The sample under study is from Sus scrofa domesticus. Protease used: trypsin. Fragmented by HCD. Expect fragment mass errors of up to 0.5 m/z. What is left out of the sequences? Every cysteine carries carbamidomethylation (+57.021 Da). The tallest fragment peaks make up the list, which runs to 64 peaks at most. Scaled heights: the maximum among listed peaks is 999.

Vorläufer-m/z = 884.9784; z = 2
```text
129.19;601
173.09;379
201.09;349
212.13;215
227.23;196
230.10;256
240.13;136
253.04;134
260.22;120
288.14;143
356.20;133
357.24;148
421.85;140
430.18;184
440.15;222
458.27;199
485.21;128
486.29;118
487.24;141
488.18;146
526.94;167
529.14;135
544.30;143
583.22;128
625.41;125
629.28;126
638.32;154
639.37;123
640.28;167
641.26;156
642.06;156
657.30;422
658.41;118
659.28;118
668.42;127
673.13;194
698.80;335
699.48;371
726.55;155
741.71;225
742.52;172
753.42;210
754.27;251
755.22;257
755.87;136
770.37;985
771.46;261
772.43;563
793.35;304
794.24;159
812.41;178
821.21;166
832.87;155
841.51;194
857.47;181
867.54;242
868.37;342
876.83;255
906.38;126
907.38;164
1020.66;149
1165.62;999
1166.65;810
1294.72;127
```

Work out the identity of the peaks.
129.19 = y1-H2O, 173.09 = a2, 201.09 = b2, 260.22 = y2, 288.14 = b3, 356.20 = y3-NH3, 357.24 = b4-H2O, 458.27 = b5-H2O, 488.18 = y4, 583.22 = y10++, 625.41 = y5, 698.80 = b13++, 754.27 = y6, 841.51 = y15++, 868.37 = y7, 1165.62 = y10, 1166.65 = y10 isotope

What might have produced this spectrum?
SLSSTKPTVNEHDLLK
Probability: 0.99

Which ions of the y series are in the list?
y2, y4, y5, y6, y7, y10 and y15.

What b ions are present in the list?
b2, b3 and b13.

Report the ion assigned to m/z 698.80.
Assignment for m/z 698.80: b13++, i.e. the first 13 residues (SLSSTKPTVNEHD), charge 2+.